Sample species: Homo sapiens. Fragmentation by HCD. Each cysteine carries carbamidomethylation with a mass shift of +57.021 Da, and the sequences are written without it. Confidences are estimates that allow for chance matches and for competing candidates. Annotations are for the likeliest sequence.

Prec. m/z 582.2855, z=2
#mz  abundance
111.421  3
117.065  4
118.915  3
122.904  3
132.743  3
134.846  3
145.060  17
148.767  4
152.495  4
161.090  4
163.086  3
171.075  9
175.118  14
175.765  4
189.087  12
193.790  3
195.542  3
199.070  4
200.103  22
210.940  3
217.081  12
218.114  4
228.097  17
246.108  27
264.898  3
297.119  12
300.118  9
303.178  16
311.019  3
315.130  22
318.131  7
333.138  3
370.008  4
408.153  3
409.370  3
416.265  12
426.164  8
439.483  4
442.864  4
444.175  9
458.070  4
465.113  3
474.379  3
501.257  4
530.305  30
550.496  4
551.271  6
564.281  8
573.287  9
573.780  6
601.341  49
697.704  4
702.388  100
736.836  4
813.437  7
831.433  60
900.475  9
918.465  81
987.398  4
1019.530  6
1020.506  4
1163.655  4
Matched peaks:
- a2, 117.07
- b2, 145.06
- internal TS-CO, 161.09
- internal TS-H2O, 171.08
- y1, 175.12
- internal TS, 189.09
- internal SE-H2O, 199.07
- internal SE, 217.08
- a3, 218.11
- b3-H2O, 228.10
- b3, 246.11
- internal TSE-H2O, 300.12
- y2, 303.18
- b4-H2O, 315.13
- internal TSE, 318.13
- b4, 333.14
- y3, 416.27
- b5-H2O, 444.18
- y9-H2O²⁺, 501.26
- y4, 530.31
- parent-H2O²⁺, 573.29
- parent-NH3²⁺, 573.78
- y5, 601.34
- y6, 702.39
- y7, 831.43
- y8, 918.47
Sequences that fit:
#1 SGTSETANIQR (very strong, 99%)
Formula: C45H78N16O20; Monoisotopic mass: 1162.5578 Da; Mass error: -1.2 ppm; Bonds covered: 9 of 10; Source protein: Synaptopodin-2 (SYNPO2, Q9UMS6); Organism: Homo sapiens; Observed mass: 1162.556 Da; Residues whose order the peaks leave open: S1-G2